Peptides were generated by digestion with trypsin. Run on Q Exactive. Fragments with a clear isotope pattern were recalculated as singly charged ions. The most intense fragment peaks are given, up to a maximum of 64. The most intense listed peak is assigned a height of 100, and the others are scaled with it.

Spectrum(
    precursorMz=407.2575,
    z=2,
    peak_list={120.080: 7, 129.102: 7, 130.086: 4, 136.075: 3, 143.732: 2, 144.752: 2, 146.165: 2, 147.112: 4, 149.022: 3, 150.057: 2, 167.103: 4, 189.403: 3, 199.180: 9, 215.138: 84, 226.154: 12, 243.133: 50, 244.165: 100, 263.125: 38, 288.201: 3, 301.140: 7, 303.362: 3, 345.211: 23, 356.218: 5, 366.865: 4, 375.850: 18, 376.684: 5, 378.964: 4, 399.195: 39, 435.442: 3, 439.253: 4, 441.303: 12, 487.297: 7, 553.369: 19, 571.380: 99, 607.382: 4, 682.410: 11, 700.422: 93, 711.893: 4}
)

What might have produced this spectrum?
IELLTPK
Certainty: very strong, 99%

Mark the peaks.
244.165  y(2)+
571.380  y(5)+
700.422  y(6)+
215.138  a(2)+
243.133  b(2)+
345.211  y(3)+
553.369  y(5)-H2O+
226.154  y(2)-H2O+
682.410  y(6)-H2O+
129.102  y(1)-H2O+
356.218  b(3)+
147.112  y(1)+
130.086  y(1)-NH3+

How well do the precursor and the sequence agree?
By calculation the m/z is 407.2577, which means an error of -0.4 ppm.

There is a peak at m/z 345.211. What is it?
The m/z 345.211 peak is y(3)+, meaning the last 3 residues (TPK), charge 1+.

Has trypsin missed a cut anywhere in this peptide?
Count: 0.

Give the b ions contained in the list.
b2 and b3.